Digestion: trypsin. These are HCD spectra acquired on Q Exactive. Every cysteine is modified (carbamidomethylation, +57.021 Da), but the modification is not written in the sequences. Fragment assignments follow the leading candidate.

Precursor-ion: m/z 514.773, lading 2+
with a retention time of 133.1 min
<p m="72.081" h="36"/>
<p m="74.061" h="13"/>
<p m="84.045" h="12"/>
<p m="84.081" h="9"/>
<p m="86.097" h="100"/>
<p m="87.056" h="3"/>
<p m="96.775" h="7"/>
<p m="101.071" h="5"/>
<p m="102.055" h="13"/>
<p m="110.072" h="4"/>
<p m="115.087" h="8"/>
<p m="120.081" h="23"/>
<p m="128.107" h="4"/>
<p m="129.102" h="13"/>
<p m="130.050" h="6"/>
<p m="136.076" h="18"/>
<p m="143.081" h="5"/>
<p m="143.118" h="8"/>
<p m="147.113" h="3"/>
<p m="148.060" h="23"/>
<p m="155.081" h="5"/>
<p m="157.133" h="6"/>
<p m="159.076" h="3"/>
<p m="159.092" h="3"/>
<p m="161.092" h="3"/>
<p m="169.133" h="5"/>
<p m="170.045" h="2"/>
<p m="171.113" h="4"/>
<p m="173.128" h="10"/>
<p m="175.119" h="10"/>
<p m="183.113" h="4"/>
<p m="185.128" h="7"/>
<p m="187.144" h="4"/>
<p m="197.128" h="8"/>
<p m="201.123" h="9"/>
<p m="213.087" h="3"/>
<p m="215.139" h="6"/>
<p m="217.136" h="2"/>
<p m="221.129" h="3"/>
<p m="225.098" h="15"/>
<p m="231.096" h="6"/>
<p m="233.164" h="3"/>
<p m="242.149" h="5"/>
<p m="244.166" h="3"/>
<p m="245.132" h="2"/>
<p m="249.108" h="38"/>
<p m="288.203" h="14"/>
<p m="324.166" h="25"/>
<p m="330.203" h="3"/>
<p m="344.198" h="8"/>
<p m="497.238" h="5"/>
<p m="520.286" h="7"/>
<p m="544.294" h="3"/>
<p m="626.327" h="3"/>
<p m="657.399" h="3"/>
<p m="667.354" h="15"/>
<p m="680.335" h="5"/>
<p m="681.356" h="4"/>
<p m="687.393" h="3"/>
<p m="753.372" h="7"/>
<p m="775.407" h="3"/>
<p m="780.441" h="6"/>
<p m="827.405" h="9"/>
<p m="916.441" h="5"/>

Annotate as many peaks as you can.
148.060 -> y1 +E, 249.108 -> y2 +T, 225.098 -> b2 +SH, 324.166 -> b3 +V, 520.286 -> b5 +PV, 667.354 -> b6 +F, 780.441 -> b7 +I, 130.050 -> y1-H2O, 231.096 -> y2-H2O, 169.133 -> internal VP-CO, 187.144 -> internal IT-CO, 197.128 -> internal VP, 215.139 -> internal IT, 344.198 -> internal PVF, 72.081 -> immonium V, 74.061 -> immonium T, 84.045 -> immonium E-H2O, 86.097 -> immonium L/I, 102.055 -> immonium E, 110.072 -> immonium H, 120.081 -> immonium F

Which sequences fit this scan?
- SHVPVFITE: 0.99

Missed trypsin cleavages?
None present.

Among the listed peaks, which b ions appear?
b2, b3, b5, b6 and b7.

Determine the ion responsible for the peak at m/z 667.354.
For m/z 667.354, the assignment is b6: the first 6 residues (SHVPVF), charge 1+.

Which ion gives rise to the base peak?
Peak m/z 86.097 -> immonium L/I: the immonium ion of leucine or isoleucine.